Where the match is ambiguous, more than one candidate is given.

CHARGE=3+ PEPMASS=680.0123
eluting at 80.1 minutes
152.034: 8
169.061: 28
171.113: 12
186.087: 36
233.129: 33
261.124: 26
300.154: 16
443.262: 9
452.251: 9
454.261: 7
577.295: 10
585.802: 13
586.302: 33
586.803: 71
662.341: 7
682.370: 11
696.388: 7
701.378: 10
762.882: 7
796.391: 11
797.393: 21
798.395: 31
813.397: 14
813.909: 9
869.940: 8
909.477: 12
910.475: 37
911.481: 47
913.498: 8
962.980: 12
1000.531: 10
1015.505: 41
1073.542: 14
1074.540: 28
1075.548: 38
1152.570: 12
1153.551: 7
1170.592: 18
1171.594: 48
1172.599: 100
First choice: LGELTMQLHPVSDSSPAGAK [90%]
Elemental formula: C87H144N24O30S | Monoisotopic mass: 2037.0201 Da | Protein match: BPTF-associated chromatin complex component 1 (Bacc1, Q9DCT6) | Protein positions: 22-41 | Observed mass: 2037.015 Da
Peak annotations: y(11) = 1015.51 | b(15)²⁺ = 798.40 | b(3) = 300.15 | y(16)²⁺ = 813.40 | y(19)²⁺ = 962.98 | b(2) = 171.11 | y(12) = 1152.57 | y(5) = 443.26 | y(17)²⁺ = 869.94 | y(15)²⁺ = 762.88

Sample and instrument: The sample material stems from Mus musculus. Digestion enzyme: trypsin. The fragmentation method was HCD, and the measurements were made on Orbitrap Exploris 480.